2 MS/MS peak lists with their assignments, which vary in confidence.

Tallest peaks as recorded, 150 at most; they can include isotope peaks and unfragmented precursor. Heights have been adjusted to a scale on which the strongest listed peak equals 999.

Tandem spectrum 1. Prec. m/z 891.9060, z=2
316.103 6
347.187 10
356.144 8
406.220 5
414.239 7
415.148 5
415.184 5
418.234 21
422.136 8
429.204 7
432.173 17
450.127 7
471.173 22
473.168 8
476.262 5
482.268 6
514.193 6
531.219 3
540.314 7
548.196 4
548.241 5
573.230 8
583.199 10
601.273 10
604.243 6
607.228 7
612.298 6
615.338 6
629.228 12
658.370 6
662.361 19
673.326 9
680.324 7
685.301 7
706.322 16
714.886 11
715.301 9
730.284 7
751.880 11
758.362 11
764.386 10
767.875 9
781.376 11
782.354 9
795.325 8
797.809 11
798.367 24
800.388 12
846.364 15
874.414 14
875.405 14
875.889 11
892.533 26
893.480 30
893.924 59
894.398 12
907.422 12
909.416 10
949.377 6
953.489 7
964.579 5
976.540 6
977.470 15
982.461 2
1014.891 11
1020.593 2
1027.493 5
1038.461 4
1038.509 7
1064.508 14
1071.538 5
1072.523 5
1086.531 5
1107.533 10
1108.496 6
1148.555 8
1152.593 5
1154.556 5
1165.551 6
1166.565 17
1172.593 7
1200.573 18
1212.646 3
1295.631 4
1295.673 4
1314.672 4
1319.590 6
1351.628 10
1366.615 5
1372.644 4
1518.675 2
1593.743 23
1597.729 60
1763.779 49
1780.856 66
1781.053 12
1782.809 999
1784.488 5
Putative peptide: QDSTWTSAEDK[hydroxyisobutyryl]C[Carbamidomethyl]IR (prob. 40%)
Fragment matches:
* 662.361 = y4
* 977.470 = y7
* 1064.508 = y8
* 1165.551 = y9
* 1351.628 = y10
* 432.173 = b4
* 415.148 = b4-NH3

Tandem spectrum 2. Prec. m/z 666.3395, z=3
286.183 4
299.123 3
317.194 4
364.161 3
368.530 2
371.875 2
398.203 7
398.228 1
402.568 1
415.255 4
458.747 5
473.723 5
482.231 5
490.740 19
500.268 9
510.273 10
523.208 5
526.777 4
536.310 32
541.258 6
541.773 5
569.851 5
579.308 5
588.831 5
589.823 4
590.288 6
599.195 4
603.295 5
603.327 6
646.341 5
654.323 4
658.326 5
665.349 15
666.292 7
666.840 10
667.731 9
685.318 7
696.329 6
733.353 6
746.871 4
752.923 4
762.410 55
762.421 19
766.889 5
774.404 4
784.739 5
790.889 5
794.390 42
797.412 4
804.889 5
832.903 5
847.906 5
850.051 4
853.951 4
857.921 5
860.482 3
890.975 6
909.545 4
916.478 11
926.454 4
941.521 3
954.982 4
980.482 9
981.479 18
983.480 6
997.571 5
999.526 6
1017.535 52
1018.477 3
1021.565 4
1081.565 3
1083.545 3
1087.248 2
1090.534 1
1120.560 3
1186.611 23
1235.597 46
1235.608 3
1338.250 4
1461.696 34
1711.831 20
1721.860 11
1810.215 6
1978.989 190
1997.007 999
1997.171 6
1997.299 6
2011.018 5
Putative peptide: AK[hydroxyisobutyryl]IHPEPGTWEEFLEK (prob. 90%)
Chemical formula: C93H137N21O28
Calculated mass: 1995.9942 Da
Fragment matches:
* 794.390 = y6
* 980.482 = y7
* 490.740 = y7++
* 541.258 = y8++
* 1235.597 = y10
* 1711.831 = y14
* 536.310 = b4
* 317.194 = b5++
* 762.410 = b6
* 916.478 = b8
* 458.747 = b8++
* 1017.535 = b9
* 1461.696 = b12
* 804.889 = b13++
* 1721.860 = b14
* 482.231 = y7-NH3++
* 847.906 = y14-NH3++
* 954.982 = y15-NH3++
* 999.526 = b9-H2O
* 500.268 = b9-H2O++
* 658.326 = b11-NH3++
* 1997.007 = p
* 364.161 = HPE internal

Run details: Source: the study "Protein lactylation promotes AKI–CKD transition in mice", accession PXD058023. The sample originates from Mus musculus. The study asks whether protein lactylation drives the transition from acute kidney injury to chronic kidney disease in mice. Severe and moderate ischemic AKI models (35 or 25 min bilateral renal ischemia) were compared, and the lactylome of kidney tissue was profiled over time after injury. Digestion was done with trypsin. Spectrometer: timsTOF Pro. Where isotope peaks gave a fragment's charge, it was converted to its singly charged m/z.